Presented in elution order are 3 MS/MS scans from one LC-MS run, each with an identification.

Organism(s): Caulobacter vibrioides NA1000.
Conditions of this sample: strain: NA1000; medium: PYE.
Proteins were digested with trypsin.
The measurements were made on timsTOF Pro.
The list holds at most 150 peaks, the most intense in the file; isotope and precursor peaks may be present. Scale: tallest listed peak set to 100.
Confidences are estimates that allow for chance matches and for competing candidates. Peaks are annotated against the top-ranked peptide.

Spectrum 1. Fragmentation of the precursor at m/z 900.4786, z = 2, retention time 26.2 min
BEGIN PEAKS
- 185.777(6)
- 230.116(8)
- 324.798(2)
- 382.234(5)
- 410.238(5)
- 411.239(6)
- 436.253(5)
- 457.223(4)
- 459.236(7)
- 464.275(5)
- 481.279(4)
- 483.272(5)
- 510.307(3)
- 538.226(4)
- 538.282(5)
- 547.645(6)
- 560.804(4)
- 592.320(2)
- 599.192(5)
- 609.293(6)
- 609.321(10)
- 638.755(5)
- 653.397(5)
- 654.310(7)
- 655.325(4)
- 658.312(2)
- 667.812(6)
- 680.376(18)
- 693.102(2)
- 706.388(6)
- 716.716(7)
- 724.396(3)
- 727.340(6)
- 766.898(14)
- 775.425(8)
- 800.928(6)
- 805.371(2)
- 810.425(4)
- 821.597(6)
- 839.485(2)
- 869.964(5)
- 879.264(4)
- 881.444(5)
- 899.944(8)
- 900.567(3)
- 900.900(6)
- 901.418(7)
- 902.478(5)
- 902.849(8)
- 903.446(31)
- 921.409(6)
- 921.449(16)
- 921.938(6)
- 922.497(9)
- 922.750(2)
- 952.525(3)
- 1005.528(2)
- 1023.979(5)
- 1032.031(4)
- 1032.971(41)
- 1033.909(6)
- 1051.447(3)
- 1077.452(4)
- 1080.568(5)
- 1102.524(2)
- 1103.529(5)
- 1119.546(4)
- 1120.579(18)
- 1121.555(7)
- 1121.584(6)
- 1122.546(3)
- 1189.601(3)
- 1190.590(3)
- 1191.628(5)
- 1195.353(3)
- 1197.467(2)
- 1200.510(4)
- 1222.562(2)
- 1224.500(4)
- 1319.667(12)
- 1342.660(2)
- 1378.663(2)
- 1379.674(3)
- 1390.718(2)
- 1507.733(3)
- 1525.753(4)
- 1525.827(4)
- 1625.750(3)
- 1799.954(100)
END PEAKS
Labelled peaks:
* 654.310 = y7
* 810.425 = y8 +R
* 881.444 = y9 +A
* 1120.579 = y12 +PAA
* 560.804 = y12²⁺
* 1191.628 = y13 +A
* 1319.667 = y15 +GA
* 1390.718 = y16 +A
* 800.928 = y18²⁺ +PL
* 410.238 = b5
* 481.279 = b6 +A
* 680.376 = b9 +GAA
* 706.388 = b17²⁺
* 1525.827 = b18 +N
* 1799.954 = precursor
* 1121.584 = y12 13C
Suggested sequence: AAGPLAGAAPAAARPPANQAG
Certainty: near certain, 99%
Matched intensity: 34% | Cleavages seen: 10 of 20

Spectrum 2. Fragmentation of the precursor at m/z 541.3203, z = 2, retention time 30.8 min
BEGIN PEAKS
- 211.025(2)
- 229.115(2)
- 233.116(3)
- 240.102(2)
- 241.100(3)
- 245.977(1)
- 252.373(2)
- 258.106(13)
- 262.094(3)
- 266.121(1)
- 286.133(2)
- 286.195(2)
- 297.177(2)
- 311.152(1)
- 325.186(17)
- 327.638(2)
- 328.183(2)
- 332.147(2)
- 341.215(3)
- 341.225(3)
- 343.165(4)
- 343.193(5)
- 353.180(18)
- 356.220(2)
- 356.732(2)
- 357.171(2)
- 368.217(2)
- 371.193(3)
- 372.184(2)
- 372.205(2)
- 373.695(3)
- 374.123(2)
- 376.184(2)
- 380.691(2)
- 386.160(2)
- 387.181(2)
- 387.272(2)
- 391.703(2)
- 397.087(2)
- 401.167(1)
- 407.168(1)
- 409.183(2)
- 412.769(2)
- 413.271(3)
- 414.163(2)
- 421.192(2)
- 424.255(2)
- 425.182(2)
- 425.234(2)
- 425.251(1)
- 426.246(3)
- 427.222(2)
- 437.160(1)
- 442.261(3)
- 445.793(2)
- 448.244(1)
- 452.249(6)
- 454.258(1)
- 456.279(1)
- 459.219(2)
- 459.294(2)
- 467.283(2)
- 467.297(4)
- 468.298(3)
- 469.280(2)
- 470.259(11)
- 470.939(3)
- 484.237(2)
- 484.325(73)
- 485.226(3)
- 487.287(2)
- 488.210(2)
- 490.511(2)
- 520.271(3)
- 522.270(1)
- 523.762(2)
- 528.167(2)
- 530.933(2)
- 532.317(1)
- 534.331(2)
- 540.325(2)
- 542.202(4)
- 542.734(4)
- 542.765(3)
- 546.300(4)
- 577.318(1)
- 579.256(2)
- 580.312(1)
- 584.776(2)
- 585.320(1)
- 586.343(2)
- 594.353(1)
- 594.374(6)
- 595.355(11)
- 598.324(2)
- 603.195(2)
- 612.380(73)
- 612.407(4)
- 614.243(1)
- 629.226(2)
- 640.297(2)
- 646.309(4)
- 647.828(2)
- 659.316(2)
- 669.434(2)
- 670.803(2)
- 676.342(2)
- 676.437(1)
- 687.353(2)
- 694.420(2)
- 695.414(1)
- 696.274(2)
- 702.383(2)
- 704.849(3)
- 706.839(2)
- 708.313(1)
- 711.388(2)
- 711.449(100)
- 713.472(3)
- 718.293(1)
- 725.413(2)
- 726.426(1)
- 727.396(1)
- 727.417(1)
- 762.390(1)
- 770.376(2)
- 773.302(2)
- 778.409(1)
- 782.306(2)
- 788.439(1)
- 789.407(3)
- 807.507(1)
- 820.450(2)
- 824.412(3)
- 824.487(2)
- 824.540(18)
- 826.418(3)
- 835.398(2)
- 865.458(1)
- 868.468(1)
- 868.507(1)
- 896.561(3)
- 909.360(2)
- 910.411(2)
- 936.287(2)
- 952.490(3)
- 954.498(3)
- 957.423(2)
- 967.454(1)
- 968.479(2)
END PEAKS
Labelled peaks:
* 387.272 = y3 +VLR
* 484.325 = y4 +P
* 612.380 = y5 +Q
* 711.449 = y6 +V
* 824.540 = y7 +I
* 412.769 = y7²⁺
* 258.106 = b3 +EGA
* 371.193 = b4 +I
* 470.259 = b5 +V
* 598.324 = b6 +Q
* 467.297 = y4-NH3
* 595.355 = y5-NH3
* 694.420 = y6-NH3
* 807.507 = y7-NH3
* 240.102 = b3-H2O
* 353.180 = b4-H2O
* 452.249 = b5-H2O
* 580.312 = b6-H2O
* 532.317 = precursor-H2O²⁺
* 325.186 = int VQP
* 424.255 = int VQPV
Suggested sequence: EGAIVQPVLR
Certainty: near certain, 99%
Matched intensity: 57% | Cleavages seen: 5 of 9

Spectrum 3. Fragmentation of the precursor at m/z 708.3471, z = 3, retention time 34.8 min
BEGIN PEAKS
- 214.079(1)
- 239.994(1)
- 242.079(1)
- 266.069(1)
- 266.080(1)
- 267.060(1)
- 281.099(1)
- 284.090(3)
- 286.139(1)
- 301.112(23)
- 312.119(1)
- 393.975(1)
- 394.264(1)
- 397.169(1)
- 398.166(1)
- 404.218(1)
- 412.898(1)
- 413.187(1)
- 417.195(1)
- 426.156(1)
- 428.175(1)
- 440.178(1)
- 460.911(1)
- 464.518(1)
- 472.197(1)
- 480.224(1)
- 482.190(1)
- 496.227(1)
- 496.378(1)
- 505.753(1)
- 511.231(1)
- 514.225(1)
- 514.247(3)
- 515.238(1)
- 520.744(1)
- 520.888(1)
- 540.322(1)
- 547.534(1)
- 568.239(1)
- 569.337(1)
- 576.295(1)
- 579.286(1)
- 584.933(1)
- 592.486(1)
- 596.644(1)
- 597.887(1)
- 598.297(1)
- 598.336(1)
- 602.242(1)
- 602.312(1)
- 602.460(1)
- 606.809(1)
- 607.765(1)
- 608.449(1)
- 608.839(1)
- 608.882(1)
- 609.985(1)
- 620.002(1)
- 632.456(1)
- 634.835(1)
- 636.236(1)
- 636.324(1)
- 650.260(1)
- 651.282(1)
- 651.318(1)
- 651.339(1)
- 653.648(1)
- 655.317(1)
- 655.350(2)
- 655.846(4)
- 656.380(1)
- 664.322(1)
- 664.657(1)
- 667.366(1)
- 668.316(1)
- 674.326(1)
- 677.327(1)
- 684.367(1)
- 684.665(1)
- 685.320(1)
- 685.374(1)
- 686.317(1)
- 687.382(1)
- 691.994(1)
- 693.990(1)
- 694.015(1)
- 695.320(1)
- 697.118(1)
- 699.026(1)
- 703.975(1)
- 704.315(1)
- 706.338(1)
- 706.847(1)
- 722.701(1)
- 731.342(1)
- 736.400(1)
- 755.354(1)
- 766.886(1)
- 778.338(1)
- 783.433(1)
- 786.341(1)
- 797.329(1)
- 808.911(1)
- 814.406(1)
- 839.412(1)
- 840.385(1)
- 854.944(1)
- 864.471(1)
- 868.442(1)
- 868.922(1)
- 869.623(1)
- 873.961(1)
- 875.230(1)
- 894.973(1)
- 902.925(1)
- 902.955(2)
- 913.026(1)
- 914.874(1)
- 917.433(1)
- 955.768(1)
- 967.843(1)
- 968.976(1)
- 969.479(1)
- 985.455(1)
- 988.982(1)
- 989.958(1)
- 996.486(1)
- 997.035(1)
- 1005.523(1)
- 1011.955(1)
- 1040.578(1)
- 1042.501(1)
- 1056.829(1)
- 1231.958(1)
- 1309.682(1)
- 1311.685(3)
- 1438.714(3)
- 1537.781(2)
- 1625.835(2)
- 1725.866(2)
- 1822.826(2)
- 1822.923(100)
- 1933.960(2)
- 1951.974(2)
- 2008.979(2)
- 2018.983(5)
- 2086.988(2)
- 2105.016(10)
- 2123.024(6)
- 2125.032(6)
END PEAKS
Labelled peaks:
* 540.322 = y4
* 684.367 = y6 +SG
* 783.433 = y7 +V
* 1040.578 = y9 +KE
* 606.809 = y11²⁺ +GD
* 1309.682 = y12 +P
* 655.350 = y12²⁺
* 1438.714 = y13 +E
* 1537.781 = y14 +V
* 1725.866 = y16 +TS
* 1822.923 = y17 +P
* 1951.974 = y18 +E
* 2008.979 = y19 +G
* 301.112 = b3 +NGE
* 398.166 = b4 +P
* 685.320 = b7 +TSV
* 988.982 = b19²⁺
* 598.297 = y11-NH3²⁺
* 902.955 = y17-H2O²⁺
* 1933.960 = y18-H2O
* 996.486 = y19-NH3²⁺
* 284.090 = b3-NH3
* 482.190 = b5-NH3
* 568.239 = b6-H2O
* 797.329 = b8-NH3
* 2123.024 = precursor
* 286.139 = int PTS
* 417.195 = int TSVE
* 514.247 = int PTSVE
Suggested sequence: NGEPTSVEPGDKEVSGFVFK
Certainty: very likely, 90%
Matched intensity: 66% | Cleavages seen: 13 of 19